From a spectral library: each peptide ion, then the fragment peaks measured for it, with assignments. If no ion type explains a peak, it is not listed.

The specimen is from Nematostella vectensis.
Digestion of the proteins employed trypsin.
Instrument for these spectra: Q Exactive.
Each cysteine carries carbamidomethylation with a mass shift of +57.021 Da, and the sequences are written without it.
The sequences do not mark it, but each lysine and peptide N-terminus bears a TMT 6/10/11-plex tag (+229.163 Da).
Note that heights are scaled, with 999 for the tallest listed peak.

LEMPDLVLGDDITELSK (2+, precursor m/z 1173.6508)
185.091 31 int. PD-CO
213.086 67 int. PD
230.169 989 whole tag
315.258 182 a1
326.170 89 int. PDL
343.253 303 b1
376.275 442 y1
401.166 36 int. LGDD
425.238 64 int. PDLV
444.300 171 a2
463.306 328 y2
472.296 999 b2
575.340 228 a3
576.391 205 y3
603.335 519 b3
687.423 35 y4-H2O
705.433 126 y4
806.478 170 y5
815.414 510 b5
919.561 155 y6
928.499 208 b6
999.571 44 a7
1027.565 224 b7
1034.587 146 y7
1140.651 94 b8
1206.635 186 y9
1312.701 66 b10
1319.720 165 y10
1418.795 45 y11
1427.718 77 b11
1531.875 91 y12
1726.940 43 y14-NH3
1743.948 141 y14
Est. probability: 0.99

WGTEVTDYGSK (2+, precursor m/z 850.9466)
136.075 59 imm. Y
230.169 999 whole tag
376.274 172 y1
388.253 97 a1
416.248 154 b1
463.306 87 y2
473.269 64 b2
520.327 140 y3
546.322 32 a3
574.317 68 b3
675.362 56 a4
683.389 394 y4
703.358 196 b4
774.433 43 a5
798.416 76 y5
802.426 116 b5
841.939 111 precursor-H2O^2+
899.464 157 y6
903.472 45 b6
998.531 103 y7
1018.500 306 b7
1127.577 50 y8
1181.563 49 b8
1228.622 40 y9
1238.585 34 b9
1285.643 151 y10
Est. probability: 0.99

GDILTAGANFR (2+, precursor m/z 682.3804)
112.087 139 imm. R-NH3
120.080 351 imm. F
158.092 210 y1-NH3
175.118 798 y1
230.169 526 whole tag
234.123 87 int. NF-CO
243.108 52 int. GAN
262.117 59 int. NF
287.190 114 b1
305.159 182 y2-NH3
322.186 101 y2
402.218 999 b2
419.202 151 y3-NH3
487.306 86 a3
515.301 347 b3
564.286 86 y5
635.323 141 y6
711.421 128 b5-H2O
729.431 246 b5
736.371 249 y7
782.458 231 b6-H2O
800.468 169 b6
849.454 266 y8
857.489 293 b7
900.531 61 a8
928.526 196 b8
962.537 573 y9
1042.569 196 b9
1077.566 82 y10
Est. probability: 0.99

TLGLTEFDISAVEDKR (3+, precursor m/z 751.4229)
102.055 52 imm. E
120.081 148 imm. F
175.118 133 y1
201.122 28 int. IS
230.169 294 whole tag
231.097 41 int. TE
263.102 35 int. FD
272.160 24 int. GLT
303.222 45 a1
331.216 160 b1
416.305 26 a2
444.300 89 b2
493.192 25 int. TEFD
501.321 104 b3
515.348 31 y2-NH3
532.375 999 y2
586.411 25 a4
614.405 151 b4
630.376 24 y3-NH3
647.402 108 y3
697.443 57 b5-H2O
715.453 96 b5
759.418 41 y4-NH3
776.443 42 y4
826.485 67 b6-H2O
844.494 165 b6
858.486 25 y5-NH3
875.513 54 y5
929.523 28 y6-NH3
946.549 73 y6
973.548 24 b7-H2O
991.564 42 b7
1033.581 163 y7
1088.582 26 b8-H2O
1106.590 288 b8
1128.656 24 y8-H2O
1146.665 426 y8
1219.671 27 b9
1261.689 59 y9
1306.706 23 b10
1408.757 82 y10
1537.802 34 y11
1638.850 72 y12
1720.876 65 b14
1808.952 73 y14
1922.036 64 y15
Est. probability: 0.99

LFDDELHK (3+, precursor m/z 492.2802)
102.055 178 imm. E
110.071 693 imm. H
120.081 105 imm. F
223.154 13 int. LH-CO
230.169 361 whole tag
231.060 11 int. DD
245.076 24 int. DE
251.149 30 int. LH
315.258 44 a1
343.253 121 b1
359.248 19 y1-NH3
376.274 630 y1
378.128 14 int. FDD
462.325 15 a2
490.321 75 b2
495.322 57 y2-H2O
513.333 999 y2
605.347 174 b3
626.416 115 y3
720.374 429 b4
737.448 37 y4-H2O
821.421 123 a5
849.415 331 b5
870.486 19 y5
934.504 42 a6
962.499 69 b6
1132.580 22 y7
Est. probability: 0.99